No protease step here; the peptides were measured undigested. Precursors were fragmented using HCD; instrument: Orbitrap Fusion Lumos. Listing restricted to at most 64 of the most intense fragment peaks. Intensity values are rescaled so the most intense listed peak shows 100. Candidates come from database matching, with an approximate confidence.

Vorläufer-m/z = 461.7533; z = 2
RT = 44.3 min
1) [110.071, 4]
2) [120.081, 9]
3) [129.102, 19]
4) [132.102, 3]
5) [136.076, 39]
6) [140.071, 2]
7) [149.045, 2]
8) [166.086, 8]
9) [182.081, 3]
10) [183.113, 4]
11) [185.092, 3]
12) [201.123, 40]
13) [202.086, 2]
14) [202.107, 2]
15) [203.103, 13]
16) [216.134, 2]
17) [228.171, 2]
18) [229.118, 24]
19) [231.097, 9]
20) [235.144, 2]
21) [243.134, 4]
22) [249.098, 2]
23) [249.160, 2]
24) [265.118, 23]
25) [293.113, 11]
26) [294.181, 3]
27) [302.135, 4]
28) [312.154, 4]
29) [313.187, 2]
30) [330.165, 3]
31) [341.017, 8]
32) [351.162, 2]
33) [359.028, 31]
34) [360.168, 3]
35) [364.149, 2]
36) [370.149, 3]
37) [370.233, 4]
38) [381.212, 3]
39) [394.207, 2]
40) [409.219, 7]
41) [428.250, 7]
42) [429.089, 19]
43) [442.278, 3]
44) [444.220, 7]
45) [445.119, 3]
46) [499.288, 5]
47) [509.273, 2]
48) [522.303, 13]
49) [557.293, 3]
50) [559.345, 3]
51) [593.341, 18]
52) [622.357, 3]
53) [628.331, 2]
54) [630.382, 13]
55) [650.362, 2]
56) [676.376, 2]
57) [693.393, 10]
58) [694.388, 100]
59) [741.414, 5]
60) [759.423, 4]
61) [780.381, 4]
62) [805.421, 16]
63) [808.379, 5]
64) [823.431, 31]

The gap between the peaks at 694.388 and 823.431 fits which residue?
Subtraction gives 129.043, which matches the residue mass of glutamate (E) (129.043).

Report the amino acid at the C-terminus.
Tyrosine (Y)

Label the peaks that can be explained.
136.076 imm(Y), 182.081 y1+, 201.123 a2+, 203.103 int ET-CO, 229.118 b2+, 231.097 int ET, 302.135 int ETA, 312.154 b3-H2O+, 330.165 b3+, 409.219 y3+, 442.278 int TALR, 522.303 y4+, 593.341 y5+, 676.376 y6-H2O+, 694.388 y6+, 805.421 y7-H2O+, 823.431 y7+

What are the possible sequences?
VETALRAY
ID confidence: 99%